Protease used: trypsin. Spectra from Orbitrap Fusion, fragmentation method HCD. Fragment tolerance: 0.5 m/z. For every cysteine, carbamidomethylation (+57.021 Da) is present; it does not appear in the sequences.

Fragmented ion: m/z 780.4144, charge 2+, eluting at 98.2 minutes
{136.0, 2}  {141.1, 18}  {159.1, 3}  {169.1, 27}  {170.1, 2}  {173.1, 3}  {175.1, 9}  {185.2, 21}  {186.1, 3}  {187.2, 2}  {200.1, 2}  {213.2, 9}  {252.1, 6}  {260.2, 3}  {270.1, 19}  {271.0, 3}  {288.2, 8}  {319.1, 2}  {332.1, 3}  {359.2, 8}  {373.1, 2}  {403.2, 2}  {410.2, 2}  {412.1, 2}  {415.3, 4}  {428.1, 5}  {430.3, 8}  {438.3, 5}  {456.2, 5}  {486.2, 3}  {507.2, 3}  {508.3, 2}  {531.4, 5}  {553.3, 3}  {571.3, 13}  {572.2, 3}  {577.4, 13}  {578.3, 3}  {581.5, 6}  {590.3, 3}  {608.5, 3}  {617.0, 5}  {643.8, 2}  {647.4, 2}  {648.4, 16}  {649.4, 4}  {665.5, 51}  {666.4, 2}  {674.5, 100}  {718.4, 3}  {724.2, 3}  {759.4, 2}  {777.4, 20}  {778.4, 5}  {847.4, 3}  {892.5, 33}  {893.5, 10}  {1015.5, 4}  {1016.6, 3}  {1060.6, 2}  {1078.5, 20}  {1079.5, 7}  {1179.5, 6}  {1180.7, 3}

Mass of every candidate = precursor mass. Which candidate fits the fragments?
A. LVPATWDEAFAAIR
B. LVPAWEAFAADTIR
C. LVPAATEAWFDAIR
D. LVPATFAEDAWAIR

A. Matching the b and y ions to the spectrum gives 14 for A, 7 for B, 9 for C and 11 for D.

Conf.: very high
Assignments: 159.1 immonium W, 175.1 y(1), 185.2 a(2), 213.2 b(2), 270.1 y(2)-H2O, 288.2 y(2), 359.2 y(3), 430.3 y(4), 577.4 y(5), 578.3 y(5) 13C, 590.3 y(10) 2+, 648.4 y(6), 649.4 y(6) 13C, 665.5 y(12)-H2O 2+, 674.5 y(12) 2+, 759.4 y(7)-H2O, 777.4 y(7), 778.4 y(7) 13C, 892.5 y(8), 893.5 y(8) 13C, 1060.6 y(9)-H2O, 1078.5 y(9), 1079.5 y(9) 13C, 1179.5 y(10), 1180.7 y(10) 13C